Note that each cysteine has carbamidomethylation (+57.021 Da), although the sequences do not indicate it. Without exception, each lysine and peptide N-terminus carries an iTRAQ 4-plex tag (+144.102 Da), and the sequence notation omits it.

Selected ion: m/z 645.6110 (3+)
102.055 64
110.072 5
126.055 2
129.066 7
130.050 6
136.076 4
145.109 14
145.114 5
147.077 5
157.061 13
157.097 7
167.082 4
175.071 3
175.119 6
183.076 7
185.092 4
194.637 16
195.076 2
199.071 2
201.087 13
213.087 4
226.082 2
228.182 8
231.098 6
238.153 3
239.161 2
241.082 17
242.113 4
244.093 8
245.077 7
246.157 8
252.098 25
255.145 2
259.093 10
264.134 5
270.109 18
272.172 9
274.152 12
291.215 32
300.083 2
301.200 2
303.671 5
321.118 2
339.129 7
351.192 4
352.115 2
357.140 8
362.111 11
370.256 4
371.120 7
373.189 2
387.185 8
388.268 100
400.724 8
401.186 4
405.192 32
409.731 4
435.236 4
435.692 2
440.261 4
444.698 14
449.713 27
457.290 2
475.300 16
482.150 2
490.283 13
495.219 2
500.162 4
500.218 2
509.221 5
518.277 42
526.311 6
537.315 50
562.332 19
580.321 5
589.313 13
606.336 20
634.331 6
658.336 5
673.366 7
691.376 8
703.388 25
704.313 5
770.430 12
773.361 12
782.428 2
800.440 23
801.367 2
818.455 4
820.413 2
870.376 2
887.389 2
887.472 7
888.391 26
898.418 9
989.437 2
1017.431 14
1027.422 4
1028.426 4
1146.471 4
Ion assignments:
291.215 y(1)
388.268 y(2)
194.637 y(2)²⁺
475.300 y(3)
238.153 y(3)²⁺
562.332 y(4)
691.376 y(5)
820.413 y(6)
274.152 b(1)
405.192 b(2)
518.277 b(3)
589.313 b(4)
370.256 y(2)-H2O
457.290 y(3)-H2O
673.366 y(5)-H2O
387.185 b(2)-H2O
658.336 b(5)-H3PO4
773.361 b(6)-H3PO4
888.391 b(7)-H3PO4
1017.431 b(8)-H3PO4
1146.471 b(9)-H3PO4
246.157 a(1)
490.283 a(3)
102.055 immonium E
145.109 cleaved tag
Peptide call: EMLAS[+79.9663]DDEEESSPK (99%)
Formula: C70[13C]6H124N17[15N]2O35PS | Precursor error: +0.2 ppm | Explained intensity: 46% | Backbone bonds with an ion: 10 of 13 | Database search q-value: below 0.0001 | Organism: Mus musculus | Observed mass: 1933.811 Da | Residues the ladder does not order: S5-E8

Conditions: The sample was prepared from Mus musculus. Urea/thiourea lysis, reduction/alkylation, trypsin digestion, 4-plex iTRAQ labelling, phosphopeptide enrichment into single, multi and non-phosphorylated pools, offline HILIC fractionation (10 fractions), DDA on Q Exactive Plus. The peptides come from proteins digested with trypsin.